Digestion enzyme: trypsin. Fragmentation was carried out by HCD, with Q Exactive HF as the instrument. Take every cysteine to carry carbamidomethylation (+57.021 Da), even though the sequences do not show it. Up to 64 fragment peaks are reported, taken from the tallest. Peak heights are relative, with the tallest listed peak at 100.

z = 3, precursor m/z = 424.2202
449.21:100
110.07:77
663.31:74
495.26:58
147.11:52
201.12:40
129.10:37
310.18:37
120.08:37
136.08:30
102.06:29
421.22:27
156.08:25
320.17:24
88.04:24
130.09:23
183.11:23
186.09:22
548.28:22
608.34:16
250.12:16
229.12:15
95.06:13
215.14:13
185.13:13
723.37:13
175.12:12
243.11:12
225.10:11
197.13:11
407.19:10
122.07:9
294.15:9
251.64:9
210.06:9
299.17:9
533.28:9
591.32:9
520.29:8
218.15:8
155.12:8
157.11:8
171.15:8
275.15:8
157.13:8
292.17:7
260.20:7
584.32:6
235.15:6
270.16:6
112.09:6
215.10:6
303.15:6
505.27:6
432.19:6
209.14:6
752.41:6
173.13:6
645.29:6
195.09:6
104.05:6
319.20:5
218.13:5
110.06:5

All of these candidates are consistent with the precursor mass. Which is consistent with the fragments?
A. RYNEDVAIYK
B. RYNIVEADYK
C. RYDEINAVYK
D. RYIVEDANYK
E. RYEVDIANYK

Answer E: RYEVDIANYK. Tally of matched b and y ions: 3 for A, 3 for B, 3 for C, 4 for D and 9 for E.

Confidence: 99%
Peak assignments: 147.11 -> y1+, 310.18 -> y2+, 495.26 -> y4+, 608.34 -> y5+, 723.37 -> y6+, 320.17 -> b2+, 449.21 -> b3+, 548.28 -> b4+, 663.31 -> b5+, 129.10 -> y1-H2O+, 130.09 -> y1-NH3+, 407.19 -> y3-NH3+, 303.15 -> b2-NH3+, 432.19 -> b3-NH3+, 421.22 -> a3+, 520.29 -> a4+, 157.13 -> int IA-CO, 185.13 -> int IA, 186.09 -> int AN, 201.12 -> int EV-CO, 215.10 -> int VD, 229.12 -> int EV, 299.17 -> int IAN, 88.04 -> immonium D, 102.06 -> immonium E, 112.09 -> immonium R-NH3, 136.08 -> immonium Y